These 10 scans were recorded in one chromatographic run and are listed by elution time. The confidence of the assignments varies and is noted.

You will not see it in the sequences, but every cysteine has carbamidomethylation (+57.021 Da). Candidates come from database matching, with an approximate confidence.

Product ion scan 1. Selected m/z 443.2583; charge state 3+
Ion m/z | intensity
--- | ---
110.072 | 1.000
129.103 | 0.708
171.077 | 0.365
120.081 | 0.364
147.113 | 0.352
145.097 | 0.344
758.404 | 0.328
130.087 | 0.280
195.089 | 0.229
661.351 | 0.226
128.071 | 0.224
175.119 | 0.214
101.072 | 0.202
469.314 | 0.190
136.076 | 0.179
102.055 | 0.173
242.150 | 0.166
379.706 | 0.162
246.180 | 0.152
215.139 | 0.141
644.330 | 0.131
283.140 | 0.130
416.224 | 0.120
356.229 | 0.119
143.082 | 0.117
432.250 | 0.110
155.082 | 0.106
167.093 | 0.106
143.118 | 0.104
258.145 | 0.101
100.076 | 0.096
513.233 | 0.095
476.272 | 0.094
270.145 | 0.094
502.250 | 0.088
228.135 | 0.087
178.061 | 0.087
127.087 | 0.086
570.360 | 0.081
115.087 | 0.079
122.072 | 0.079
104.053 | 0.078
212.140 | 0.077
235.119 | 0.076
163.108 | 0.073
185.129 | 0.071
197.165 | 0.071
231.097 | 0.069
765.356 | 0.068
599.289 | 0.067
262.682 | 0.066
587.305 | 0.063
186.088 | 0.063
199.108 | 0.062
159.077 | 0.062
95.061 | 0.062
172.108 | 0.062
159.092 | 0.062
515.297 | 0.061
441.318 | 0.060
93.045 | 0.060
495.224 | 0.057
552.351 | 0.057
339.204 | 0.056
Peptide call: KVQLTPGQTEVK
P(correct): 0.99
Could also be: none
Peak assignments: Q immonium 101.072, E immonium 102.055, y1-H2O 129.103, y1-NH3 130.087, y1 147.113, y2 246.180, int. PGQ 283.140, b3-NH3 339.204, b3 356.229, y7++ 379.706, a4 441.318, b4 469.314, y4 476.272, int. PGQTE 513.233, b5-H2O 552.351, b5 570.360, y5-NH3 587.305, y6-NH3 644.330, y6 661.351, y7 758.404

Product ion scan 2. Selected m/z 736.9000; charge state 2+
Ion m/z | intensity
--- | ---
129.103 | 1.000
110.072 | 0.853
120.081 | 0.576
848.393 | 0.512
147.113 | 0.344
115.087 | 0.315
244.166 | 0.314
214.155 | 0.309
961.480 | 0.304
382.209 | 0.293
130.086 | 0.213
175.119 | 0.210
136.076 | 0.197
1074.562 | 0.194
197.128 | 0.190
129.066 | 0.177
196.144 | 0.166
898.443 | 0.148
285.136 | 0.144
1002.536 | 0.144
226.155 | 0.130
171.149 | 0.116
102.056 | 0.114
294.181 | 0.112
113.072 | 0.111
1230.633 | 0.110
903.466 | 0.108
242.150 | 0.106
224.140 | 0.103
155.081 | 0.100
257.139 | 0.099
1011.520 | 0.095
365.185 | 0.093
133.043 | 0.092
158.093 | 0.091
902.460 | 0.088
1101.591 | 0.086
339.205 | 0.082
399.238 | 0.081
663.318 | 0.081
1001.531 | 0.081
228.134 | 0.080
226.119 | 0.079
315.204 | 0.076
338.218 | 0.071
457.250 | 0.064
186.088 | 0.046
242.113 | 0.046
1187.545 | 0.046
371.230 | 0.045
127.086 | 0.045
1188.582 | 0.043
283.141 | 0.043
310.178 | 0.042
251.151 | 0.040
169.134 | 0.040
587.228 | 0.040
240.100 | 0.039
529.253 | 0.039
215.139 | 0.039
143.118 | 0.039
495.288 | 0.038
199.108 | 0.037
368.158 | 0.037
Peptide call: QIR(+0.98)LIGQSCTAPK
P(correct): 0.70
Could also be: Q(+0.98)IRLIGQSCTAPK - 0.30
The fragments leave the site open.
Peak assignments (best match): y1-H2O 129.103, y1-NH3 130.086, C(cam) immonium 133.043, y1 147.113, a2 214.155, b2-H2O 224.140, y2-H2O 226.155, b2 242.150, y2 244.166, y3 315.204, b3-NH3 382.209, b3 399.238, b4-NH3 495.288, y6 663.318, y8 848.393, y9 961.480, y10 1074.562

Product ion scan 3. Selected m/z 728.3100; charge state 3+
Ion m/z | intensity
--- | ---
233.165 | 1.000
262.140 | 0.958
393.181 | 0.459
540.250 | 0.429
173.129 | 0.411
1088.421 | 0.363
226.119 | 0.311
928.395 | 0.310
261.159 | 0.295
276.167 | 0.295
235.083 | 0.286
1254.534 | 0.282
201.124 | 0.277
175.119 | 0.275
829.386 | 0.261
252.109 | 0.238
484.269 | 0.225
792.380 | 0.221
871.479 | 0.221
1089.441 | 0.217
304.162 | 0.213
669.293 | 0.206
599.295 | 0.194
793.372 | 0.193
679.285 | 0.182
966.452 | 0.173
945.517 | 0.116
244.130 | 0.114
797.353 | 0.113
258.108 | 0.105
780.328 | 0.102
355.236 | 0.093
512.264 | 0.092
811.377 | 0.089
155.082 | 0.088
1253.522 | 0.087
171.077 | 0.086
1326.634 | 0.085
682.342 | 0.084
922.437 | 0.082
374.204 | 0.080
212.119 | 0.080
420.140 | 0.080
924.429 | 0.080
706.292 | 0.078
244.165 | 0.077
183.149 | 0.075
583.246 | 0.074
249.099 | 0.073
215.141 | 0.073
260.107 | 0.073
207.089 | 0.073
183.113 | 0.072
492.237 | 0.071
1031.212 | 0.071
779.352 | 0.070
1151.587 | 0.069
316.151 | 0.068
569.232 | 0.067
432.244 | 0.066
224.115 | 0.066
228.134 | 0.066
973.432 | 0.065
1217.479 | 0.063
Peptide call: FLNHSTEHQCMQEFMDK with an M+1 precursor
P(correct): 0.90
Could also be: none
Peak assignments: int. NH-CO 224.115, int. LN 228.134, a2 233.165, y2-H2O 244.130, int. NH 252.109, int. QE 258.108, int. MQ 260.107, b2 261.159, y2 262.140, y3 393.181, int. QCM 420.140, a4 484.269, b4 512.264, y4 540.250, b5 599.295, y5 669.293, y6-NH3 780.328, y6 797.353, b7-H2O 811.377, b7 829.386, y7 928.395, b8 966.452, y8 1088.421, b10 1254.534

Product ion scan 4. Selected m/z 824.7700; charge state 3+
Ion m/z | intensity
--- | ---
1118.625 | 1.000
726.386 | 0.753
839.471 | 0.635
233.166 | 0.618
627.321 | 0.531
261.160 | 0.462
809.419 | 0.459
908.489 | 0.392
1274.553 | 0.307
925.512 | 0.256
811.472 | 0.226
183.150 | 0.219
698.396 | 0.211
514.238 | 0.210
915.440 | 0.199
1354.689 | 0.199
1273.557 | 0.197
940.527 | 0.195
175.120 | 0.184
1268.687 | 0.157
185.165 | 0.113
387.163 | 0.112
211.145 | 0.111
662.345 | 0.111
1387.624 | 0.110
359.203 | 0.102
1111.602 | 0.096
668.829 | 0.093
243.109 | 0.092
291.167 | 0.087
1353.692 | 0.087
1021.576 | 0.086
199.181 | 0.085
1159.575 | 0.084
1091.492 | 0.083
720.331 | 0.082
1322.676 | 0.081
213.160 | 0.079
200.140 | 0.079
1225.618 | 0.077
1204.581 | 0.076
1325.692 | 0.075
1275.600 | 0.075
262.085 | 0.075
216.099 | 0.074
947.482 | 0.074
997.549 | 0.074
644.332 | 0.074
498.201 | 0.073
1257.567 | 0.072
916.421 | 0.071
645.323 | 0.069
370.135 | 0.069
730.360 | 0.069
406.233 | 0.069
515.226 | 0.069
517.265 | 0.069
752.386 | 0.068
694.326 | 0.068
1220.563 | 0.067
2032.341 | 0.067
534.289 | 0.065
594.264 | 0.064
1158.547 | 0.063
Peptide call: RNENLVITGNNQPIVFQQGTTK with an M+1 precursor
P(correct): 0.50
Could also be: RNENLVITGNNQ(+0.98)PIVFQQGTTK - 0.25; RNENLVITGNN(+0.98)QPIVFQQGTTK - 0.10
Peak assignments (best match): int. PI-CO 183.150, int. LV-CO 185.165, int. PI 211.145, int. LV 213.160, int. NQ 243.109, int. TGNN 387.163, y4 406.233, b4 514.238, y5-NH3 517.265, y5 534.289, b5 627.321, y6-H2O 644.332, y6-NH3 645.323, y6 662.345, b12-NH3++ 668.829, a6 698.396, b6 726.386, y7 809.419, b7 839.471, y8 908.489, b8 940.527, b9 997.549, y9 1021.576, b10 1111.602, y10 1118.625, b11 1225.618, a12 1325.692, b12 1353.692, b12 iso1 1354.689

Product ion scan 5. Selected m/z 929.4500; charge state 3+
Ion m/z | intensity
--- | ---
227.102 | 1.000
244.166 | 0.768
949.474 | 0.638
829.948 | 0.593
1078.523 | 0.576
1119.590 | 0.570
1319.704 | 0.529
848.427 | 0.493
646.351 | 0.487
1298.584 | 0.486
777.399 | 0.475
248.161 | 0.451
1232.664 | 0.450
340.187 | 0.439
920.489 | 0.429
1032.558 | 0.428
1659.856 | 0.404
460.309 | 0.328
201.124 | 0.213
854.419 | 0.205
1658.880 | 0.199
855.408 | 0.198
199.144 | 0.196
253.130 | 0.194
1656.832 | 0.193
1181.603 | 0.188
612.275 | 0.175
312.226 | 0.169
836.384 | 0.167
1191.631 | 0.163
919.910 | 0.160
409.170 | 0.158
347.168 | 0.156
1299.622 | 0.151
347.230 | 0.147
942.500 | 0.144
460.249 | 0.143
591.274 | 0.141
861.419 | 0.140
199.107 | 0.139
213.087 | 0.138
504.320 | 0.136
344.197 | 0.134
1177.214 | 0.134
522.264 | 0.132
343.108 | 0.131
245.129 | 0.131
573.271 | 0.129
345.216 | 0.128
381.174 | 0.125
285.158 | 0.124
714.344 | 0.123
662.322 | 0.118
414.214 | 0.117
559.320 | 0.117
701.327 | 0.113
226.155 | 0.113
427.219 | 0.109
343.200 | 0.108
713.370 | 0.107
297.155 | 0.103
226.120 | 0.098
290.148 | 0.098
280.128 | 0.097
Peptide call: VTDYAEEKEIQSSNLETAMSVIGDR with an M+1 precursor
P(correct): 0.90
Could also be: none
Peak assignments: b2 201.124, y2 290.148, y3 347.168, y4 460.249, y5 559.320, y6 646.351, y7 777.399, y8 848.427, b15++ 854.419, y9 949.474, y10 1078.523

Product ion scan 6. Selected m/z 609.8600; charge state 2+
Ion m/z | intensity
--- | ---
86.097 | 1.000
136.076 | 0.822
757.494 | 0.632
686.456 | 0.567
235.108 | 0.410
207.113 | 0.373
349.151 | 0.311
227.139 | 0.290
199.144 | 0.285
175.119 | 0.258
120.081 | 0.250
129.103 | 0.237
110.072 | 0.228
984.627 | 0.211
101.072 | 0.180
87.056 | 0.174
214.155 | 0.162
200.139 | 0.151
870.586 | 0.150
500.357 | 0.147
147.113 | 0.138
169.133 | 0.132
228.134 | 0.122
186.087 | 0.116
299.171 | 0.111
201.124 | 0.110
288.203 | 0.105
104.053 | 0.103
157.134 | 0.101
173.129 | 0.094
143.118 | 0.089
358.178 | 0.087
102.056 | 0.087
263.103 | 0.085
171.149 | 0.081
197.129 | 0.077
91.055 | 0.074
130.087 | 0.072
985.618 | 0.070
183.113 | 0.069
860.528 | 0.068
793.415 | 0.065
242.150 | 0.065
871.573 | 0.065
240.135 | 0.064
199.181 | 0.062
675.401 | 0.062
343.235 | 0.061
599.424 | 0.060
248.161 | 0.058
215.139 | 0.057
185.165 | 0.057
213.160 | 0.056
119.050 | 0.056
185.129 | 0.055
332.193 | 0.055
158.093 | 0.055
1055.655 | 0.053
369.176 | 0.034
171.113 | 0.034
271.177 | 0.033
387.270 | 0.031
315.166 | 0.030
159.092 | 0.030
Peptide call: YANLASVLVLR
P(correct): 0.90
Could also be: none
Peak assignments: L/I immonium 86.097, N immonium 87.056, Y immonium 136.076, int. LA-CO 157.134, y1-NH3 158.093, y1 175.119, int. LA 185.129, int. VL-CO 185.165, int. AN 186.087, int. NL-CO 200.139, a2 207.113, int. VL 213.160, int. NL 228.134, b2 235.108, y2-NH3 271.177, y2 288.203, int. ANL 299.171, b3 349.151, y3 387.270, y4 500.357, y5 599.424, y6 686.456, y7 757.494, y8 870.586, y9 984.627, y10 1055.655

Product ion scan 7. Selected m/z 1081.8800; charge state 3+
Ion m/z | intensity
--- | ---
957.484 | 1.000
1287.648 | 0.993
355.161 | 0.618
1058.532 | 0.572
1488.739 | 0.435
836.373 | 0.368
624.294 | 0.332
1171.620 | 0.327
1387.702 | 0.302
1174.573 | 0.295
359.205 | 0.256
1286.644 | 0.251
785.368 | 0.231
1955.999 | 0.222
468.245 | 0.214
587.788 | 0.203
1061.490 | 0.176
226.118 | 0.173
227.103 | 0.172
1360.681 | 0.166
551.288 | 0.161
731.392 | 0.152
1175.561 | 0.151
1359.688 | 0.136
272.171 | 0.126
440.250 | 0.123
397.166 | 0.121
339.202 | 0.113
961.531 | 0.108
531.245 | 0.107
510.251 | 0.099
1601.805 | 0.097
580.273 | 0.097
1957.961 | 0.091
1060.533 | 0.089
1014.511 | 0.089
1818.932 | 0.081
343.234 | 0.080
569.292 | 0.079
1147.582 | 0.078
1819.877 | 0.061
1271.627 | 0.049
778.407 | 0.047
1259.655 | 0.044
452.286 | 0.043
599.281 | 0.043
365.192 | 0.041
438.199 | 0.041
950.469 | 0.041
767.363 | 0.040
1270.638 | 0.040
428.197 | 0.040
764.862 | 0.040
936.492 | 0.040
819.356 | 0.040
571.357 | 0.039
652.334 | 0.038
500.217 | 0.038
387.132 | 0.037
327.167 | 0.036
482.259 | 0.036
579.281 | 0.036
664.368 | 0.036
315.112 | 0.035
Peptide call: MQHLNPDPQLIPEQITTDITPECLVSPR with an M+1 precursor
P(correct): 0.90
Could also be: none
Peak assignments: int. PQ 226.118, int. PE 227.103, y2 272.171, int. PQL 339.202, int. PEQ 355.161, y3 359.205, int. HLN 365.192, int. PEC 387.132, b3 397.166, int. PDPQ 438.199, int. PQLI 452.286, int. IPEQ 468.245, int. PECL 500.217, b4 510.251, b9++ 531.245, int. PDPQL 551.288, int. PEQIT 569.292, y5 571.357, b10-NH3++ 579.281, b10++ 587.788, b5 624.294, int. PDPQLI 664.368, y6 731.392, b7-NH3 819.356, b7 836.373, y8 957.484, y9 1058.532, b9 1061.490, y10 1171.620, b10 1174.573, a11 1259.655, b11-NH3 1270.638, y11 1286.644, b11 1287.648, y12 1387.702, y13 1488.739, y17 1955.999

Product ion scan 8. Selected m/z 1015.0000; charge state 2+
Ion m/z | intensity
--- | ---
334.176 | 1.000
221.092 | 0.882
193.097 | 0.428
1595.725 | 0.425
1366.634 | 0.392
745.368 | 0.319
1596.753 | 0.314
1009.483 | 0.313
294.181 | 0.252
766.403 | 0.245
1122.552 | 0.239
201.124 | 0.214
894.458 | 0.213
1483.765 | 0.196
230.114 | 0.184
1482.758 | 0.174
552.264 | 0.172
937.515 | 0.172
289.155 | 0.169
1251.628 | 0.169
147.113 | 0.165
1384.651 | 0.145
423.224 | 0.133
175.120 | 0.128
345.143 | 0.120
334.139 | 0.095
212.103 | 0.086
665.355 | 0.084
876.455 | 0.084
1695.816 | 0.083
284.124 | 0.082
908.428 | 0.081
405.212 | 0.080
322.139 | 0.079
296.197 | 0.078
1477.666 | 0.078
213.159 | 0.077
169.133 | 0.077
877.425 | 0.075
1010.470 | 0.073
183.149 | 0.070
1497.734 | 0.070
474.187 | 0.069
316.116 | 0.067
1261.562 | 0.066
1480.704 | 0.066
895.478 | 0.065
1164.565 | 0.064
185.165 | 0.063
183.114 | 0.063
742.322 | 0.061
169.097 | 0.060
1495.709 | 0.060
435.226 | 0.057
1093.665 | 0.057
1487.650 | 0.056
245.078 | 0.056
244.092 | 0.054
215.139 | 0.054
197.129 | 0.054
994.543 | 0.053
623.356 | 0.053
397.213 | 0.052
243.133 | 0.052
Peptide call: GYLVTQDELDQTLEEFK with an M+1 precursor
P(correct): 0.90
Could also be: none
Peak assignments: y1 147.113, int. VT-H2O 183.114, int. LV-CO 185.165, a2 193.097, int. TL-H2O 197.129, int. VT 201.124, int. TQ-H2O 212.103, int. LV 213.159, int. TL 215.139, b2 221.092, int. TQ 230.114, int. EL 243.133, int. QD 244.092, int. DE 245.078, y2 294.181, b3 334.176, int. TQD 345.143, y3-H2O 405.212, y3 423.224, int. TQDE 474.187, y4 552.264, y5 665.355, y6 766.403, y7-H2O 876.455, y7-NH3 877.425, y7 894.458, y8 1009.483, y9 1122.552, y10 1251.628, y11 1366.634, y12-NH3 1477.666, y13 1595.725

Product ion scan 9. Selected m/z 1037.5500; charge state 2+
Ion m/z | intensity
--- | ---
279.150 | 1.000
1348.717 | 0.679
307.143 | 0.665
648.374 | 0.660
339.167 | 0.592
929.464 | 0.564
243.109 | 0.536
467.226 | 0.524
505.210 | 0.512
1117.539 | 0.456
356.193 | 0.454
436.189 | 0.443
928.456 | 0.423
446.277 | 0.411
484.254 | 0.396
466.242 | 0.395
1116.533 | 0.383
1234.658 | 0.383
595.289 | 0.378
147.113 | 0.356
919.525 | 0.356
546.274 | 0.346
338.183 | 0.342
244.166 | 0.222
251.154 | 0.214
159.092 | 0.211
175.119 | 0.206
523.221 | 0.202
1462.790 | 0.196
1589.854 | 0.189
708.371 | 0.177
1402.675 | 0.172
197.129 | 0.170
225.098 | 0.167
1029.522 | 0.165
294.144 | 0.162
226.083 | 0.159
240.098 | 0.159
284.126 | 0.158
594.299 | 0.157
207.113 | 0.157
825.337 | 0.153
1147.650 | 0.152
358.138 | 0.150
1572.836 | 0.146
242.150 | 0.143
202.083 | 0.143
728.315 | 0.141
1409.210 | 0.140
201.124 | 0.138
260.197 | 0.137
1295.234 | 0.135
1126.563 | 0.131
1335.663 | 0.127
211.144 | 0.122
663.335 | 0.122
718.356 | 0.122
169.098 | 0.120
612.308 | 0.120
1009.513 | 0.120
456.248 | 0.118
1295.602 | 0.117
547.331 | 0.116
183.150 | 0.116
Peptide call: QNLQQLNSDISAITTWLK with an M+1 precursor
P(correct): 0.90
Could also be: none
Peak assignments: y1 147.113, W immonium 159.092, int. IS 201.124, int. NS 202.083, b2-H2O 225.098, b2-NH3 226.083, int. LQ 242.150, b2 243.109, y2 260.197, b3-H2O 338.183, b3-NH3 339.167, b3 356.193, y3 446.277, b4-H2O 466.242, b4-NH3 467.226, b4 484.254, y4 547.331, b5-H2O 594.299, b5-NH3 595.289, b5 612.308, y5 648.374, b6-NH3 708.371, y8 919.525, y10 1147.650, y11 1234.658, y12 1348.717, y14-NH3 1572.836, y14 1589.854

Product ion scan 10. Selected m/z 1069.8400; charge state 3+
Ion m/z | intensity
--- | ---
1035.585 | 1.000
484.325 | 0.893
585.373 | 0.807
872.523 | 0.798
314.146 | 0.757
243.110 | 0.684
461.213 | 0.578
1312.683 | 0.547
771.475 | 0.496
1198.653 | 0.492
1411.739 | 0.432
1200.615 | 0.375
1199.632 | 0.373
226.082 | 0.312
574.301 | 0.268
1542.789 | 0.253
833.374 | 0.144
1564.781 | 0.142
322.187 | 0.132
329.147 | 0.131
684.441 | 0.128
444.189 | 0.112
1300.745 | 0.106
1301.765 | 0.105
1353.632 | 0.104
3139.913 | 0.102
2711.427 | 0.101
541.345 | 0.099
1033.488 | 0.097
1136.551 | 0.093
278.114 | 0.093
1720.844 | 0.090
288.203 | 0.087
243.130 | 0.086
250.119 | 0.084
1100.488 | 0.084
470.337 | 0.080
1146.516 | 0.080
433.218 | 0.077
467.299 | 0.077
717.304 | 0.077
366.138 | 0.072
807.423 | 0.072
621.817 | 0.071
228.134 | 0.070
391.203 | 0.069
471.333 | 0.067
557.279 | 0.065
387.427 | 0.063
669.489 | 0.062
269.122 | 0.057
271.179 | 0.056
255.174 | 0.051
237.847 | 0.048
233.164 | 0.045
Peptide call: NQAFIEMN(+0.98)TEEAANTMVNYYTSVTPVLR
P(correct): 0.50
Could also be: NQAFIEMNTEEAAN(+0.98)TMVNYYTSVTPVLR - 0.35; NQAFIEMNTEEAANTMVNYYTSVTPVLR with an M+1 precursor - 0.10
Peak assignments (best match): b2-NH3 226.082, b2 243.110, int. NY-CO 250.119, y2-NH3 271.179, int. NY 278.114, y2 288.203, b3 314.146, a4 433.218, b4-NH3 444.189, b4 461.213, y4-NH3 467.299, y4 484.325, b5-NH3 557.279, b5 574.301, y5 585.373, y6 684.441, y7 771.475, y8 872.523, y9 1035.585, y10 1198.653, y11 1312.683, y13 1542.789

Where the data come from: The sample material stems from Homo sapiens. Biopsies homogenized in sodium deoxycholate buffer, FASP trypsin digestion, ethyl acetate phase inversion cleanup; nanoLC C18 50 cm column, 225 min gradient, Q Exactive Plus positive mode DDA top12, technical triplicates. Conditions of this sample: material: colon mucosa biopsy (sigmoid); clinical group: healthy control; method: nanoLC C18, Q Exactive Plus, positive DDA, label-free. Digestion protease: trypsin. Precursors were fragmented using HCD.